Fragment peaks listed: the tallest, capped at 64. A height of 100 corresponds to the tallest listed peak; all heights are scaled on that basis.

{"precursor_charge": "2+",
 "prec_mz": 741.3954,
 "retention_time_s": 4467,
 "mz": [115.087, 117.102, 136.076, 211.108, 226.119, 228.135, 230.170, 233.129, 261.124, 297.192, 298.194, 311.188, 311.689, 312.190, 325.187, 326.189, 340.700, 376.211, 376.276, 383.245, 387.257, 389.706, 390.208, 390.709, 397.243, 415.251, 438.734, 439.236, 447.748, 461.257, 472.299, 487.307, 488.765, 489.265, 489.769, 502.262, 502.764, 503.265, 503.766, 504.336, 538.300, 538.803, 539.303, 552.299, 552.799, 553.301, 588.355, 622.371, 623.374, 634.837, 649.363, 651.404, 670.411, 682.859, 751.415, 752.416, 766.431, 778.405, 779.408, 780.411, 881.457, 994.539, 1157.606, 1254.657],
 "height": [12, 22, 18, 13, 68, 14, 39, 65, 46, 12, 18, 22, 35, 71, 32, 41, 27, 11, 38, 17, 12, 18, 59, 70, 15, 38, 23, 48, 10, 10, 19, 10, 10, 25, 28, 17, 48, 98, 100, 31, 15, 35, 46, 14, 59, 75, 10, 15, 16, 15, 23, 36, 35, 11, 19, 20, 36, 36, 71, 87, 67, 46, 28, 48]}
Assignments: 376.276 is y(1) +K(tmt); 504.336 is y(2) +Q; 651.404 is y(3) +F; 766.431 is y(4) +D; 881.457 is y(5) +D; 994.539 is y(6) +L; 1157.606 is y(7) +Y; 1254.657 is y(8) +P; 228.135 is b(2) +VQ; 325.187 is b(3) +P; 487.307 is y(2)-NH3; 488.765 is y(6)-H2O++; 489.265 is y(6)-NH3++; 682.859 is y(9)-H2O++; 211.108 is b(2)-NH3; 297.192 is a(3); 136.076 is immonium Y; 230.170 is tag ion; 489.769 is y(6)-NH3++ M+1
Top hit: VQPYLDDFQK(tmt)
Probability correct: 0.99
Modifications: a TMT 6/10/11-plex tag on K10 | Calculated mass: 1480.7765 Da | Share of listed intensity explained: 25% | Precursor neutral mass: 1480.776 Da | Residues whose order the peaks leave open: V1-Q2

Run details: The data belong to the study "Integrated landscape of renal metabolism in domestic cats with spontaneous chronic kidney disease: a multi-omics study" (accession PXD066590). Species: Felis catus. Enzyme: trypsin. Source instrument: Orbitrap Fusion Lumos.